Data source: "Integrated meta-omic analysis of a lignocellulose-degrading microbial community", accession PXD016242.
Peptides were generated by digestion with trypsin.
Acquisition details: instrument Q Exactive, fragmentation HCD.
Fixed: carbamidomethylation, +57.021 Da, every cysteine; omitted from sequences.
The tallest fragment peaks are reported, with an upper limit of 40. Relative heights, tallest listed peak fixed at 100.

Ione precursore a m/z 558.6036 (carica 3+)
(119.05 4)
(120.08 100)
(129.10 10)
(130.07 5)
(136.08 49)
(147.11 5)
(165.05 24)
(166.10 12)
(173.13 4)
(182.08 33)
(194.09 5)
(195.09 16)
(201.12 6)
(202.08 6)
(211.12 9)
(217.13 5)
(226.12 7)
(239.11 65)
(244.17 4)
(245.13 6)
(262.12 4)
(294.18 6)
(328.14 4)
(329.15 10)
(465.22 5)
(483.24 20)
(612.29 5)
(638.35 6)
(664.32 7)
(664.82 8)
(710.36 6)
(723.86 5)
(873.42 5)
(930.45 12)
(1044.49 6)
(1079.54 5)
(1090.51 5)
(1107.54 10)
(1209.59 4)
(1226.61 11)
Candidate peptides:
1. HTPFFNGYRPQFY (prob. 99%)
Mods: none; Elemental formula: C82H104N20O19; Precursor mass error: +6.2 ppm; Explained intensity: 69%; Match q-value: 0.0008; Precursor neutral mass: 1672.789 Da
Assigned peaks: y1 = 182.08 | y2 = 329.15 | y5 = 710.36 | y6 = 873.42 | y7 = 930.45 | y8 = 1044.49 | b2 = 239.11 | b4 = 483.24 | b4-18 = 465.22 | b5-18 = 612.29 | b11-18^2+ = 664.32 | a2 = 211.12 | int. PF-28 = 217.13 | int. PQ = 226.12 | int. PF = 245.13 | int. FN = 262.12 | imm F = 120.08 | imm Y = 136.08 | b11-18^2+ iso1 = 664.82